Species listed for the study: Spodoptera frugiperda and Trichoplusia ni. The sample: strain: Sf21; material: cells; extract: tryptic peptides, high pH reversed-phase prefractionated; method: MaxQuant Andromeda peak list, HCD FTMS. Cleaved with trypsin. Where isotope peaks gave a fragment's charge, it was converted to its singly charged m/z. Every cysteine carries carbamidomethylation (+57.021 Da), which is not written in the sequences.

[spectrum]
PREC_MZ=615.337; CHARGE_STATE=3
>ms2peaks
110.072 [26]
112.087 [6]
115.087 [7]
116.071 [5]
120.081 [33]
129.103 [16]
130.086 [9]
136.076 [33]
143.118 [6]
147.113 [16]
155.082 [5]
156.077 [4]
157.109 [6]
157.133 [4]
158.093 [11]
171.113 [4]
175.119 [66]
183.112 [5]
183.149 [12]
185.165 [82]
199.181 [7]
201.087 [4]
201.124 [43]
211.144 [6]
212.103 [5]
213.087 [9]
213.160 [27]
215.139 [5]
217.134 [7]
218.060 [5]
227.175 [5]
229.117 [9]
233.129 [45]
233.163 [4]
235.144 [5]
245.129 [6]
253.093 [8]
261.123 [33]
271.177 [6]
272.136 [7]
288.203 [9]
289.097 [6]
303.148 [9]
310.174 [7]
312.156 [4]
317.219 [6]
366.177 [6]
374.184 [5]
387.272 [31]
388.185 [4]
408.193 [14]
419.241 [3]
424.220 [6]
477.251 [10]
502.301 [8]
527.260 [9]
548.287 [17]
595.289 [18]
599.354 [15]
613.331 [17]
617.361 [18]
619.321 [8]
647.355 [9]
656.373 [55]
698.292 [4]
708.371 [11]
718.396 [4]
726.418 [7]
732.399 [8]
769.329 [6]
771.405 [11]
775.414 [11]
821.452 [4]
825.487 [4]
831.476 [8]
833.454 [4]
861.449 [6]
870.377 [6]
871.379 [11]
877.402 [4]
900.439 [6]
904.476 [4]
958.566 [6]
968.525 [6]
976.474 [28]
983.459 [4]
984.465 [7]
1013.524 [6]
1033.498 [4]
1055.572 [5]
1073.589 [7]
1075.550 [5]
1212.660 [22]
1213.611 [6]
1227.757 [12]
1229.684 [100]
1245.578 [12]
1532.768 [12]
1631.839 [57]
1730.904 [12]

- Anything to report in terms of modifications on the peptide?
  Modifications to report: none.

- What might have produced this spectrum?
  LVVYRAELEDGPDVLR [confident]

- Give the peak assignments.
  y1 175.119
y2 288.203
y3 387.272
y4 502.301
y5 599.354
y6 656.373
y7 771.405
y8 900.439
y9 1013.524
y11 1213.611
y13 1532.768
y14 1631.839
y15 1730.904
b2 213.160
b7 831.476
b9 1073.589
y1-H2O 157.109
y1-NH3 158.093
y2-NH3 271.177
b9-H2O 1055.572
a2 185.165
int. PDV 312.156
int. VYR 419.241
immonium R-NH3 112.087
immonium Y 136.076

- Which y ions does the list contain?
  y1, y2, y3, y4, y5, y6, y7, y8, y9, y11, y13, y14 and y15.